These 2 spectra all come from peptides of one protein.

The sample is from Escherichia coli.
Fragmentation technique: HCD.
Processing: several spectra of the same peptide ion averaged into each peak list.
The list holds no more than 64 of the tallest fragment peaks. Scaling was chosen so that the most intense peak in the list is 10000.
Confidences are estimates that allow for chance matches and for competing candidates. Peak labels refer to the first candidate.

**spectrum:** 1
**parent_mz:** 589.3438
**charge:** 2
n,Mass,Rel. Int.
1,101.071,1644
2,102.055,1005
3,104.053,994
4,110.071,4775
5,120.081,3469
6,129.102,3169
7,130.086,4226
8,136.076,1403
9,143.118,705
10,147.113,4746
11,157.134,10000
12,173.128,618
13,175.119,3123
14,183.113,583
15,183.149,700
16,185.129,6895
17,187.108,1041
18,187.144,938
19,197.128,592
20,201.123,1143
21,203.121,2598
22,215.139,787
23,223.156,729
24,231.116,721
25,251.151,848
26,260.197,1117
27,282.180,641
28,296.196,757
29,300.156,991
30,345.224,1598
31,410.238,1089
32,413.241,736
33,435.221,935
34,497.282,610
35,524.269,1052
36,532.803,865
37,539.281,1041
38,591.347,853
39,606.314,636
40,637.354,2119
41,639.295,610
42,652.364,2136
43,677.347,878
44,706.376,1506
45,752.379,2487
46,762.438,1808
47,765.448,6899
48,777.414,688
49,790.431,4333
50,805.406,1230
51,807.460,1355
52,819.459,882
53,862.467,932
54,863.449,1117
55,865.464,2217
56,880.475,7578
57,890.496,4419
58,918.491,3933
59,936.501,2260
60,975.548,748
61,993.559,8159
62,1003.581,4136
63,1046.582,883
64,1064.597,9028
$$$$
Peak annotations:
101.071 imm. Q
129.102 y(1)-H2O
130.086 y(1)-NH3
147.113 y(1)
157.134 a(2)
185.129 b(2)
260.197 y(2)
300.156 internal ALD
413.241 b(4)
497.282 y(8)²⁺
532.803 y(9)²⁺
539.281 y(4)
652.364 y(5)
762.438 a(7)
765.448 y(6)
790.431 b(7)
862.467 y(7)-H2O
863.449 y(7)-NH3
880.475 y(7)
890.496 a(8)
918.491 b(8)
975.548 y(8)-H2O
993.559 y(8)
1046.582 y(9)-H2O
1064.597 y(9)
Sequences that fit:
1) LALDLLEQIK and a sodium ion in place of a proton (+21.982 Da), position not fixed by the fragments: very high, 99%

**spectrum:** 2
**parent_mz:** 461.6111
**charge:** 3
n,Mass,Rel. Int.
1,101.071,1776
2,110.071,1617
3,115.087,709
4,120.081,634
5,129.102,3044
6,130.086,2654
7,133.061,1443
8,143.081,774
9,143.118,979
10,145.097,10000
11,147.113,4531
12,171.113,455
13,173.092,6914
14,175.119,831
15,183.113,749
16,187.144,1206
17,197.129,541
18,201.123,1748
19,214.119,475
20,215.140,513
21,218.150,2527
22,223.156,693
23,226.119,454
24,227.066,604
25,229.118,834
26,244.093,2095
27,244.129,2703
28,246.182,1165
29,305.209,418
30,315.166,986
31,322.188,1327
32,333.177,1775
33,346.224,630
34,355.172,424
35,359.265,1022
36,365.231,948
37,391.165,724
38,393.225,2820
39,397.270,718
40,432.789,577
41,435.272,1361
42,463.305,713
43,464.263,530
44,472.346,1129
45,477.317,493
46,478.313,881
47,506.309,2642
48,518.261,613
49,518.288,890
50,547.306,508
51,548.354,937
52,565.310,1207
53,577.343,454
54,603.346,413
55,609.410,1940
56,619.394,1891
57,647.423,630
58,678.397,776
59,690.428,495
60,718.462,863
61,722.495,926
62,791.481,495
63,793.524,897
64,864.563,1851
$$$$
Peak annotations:
110.071 imm. H
129.102 y(1)-H2O
130.086 y(1)-NH3
147.113 y(1)
214.119 internal AAA
226.119 internal TAA-H2O
244.129 internal TAA
246.182 y(2)
305.209 y(5)²⁺
315.166 internal TAAA
322.188 internal ALH
346.224 y(10)³⁺
359.265 y(3)
393.225 internal AALH
397.270 y(7)²⁺
432.789 y(8)²⁺
435.272 internal ALHI
463.305 internal HILV
472.346 y(4)
477.317 internal LHIL
609.410 y(5)
722.495 y(6)
793.524 y(7)
864.563 y(8)
Sequences that fit:
1) M[Oxidation]AKTAAALHILVK: very high, 99%

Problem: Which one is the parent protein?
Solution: Peptidyl-prolyl cis-trans isomerase C (ppiC, P0A9L5).

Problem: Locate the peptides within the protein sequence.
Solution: MAKTAAALHILVK (1-13), LALDLLEQIK (17-26).

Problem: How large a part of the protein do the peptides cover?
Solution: 23 of 93 residues (25%).